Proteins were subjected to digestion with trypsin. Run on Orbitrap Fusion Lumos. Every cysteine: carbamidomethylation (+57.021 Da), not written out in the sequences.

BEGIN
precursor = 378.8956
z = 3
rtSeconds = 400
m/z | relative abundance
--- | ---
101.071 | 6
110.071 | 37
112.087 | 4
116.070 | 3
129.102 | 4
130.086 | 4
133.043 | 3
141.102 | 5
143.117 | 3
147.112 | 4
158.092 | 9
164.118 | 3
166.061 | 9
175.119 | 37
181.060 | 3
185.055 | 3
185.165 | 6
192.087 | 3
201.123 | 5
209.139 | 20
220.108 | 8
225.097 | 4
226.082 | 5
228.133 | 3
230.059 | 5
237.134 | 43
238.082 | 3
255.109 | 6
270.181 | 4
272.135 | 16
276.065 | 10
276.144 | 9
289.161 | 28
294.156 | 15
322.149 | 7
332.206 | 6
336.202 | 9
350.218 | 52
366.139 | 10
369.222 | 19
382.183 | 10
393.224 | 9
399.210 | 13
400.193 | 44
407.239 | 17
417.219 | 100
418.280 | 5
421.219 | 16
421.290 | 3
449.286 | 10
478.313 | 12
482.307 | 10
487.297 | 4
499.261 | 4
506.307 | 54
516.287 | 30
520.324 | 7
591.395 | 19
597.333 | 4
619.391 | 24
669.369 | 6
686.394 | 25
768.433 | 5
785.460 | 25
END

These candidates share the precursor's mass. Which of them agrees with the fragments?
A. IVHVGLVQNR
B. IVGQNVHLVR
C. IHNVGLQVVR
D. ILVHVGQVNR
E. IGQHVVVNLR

A, that is, IVHVGLVQNR. b and y ions matched: 10 for A, 3 for B, 1 for C, 4 for D and 1 for E.

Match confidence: 0.99
Assigned peaks:
Imm-Q	101.07
Imm-H	110.07
Imm-R-NH3	112.09
y1-NH3	158.09
y1	175.12
a2	185.17
internal-VH-CO	209.14
internal-VQ	228.13
internal-VH	237.13
internal-VGL	270.18
y2-NH3	272.14
y2	289.16
internal-HVG	294.16
b3-H2O	332.21
internal-VHV	336.20
b3	350.22
internal-VHVG	393.22
y3-H2O	399.21
y3-NH3	400.19
internal-HVGL	407.24
y3	417.22
a4	421.29
b4	449.29
a5	478.31
y4-NH3	499.26
b5	506.31
y4	516.29
a6	591.40
b6	619.39
y6-NH3	669.37
y6	686.39
y7-NH3	768.43
y7	785.46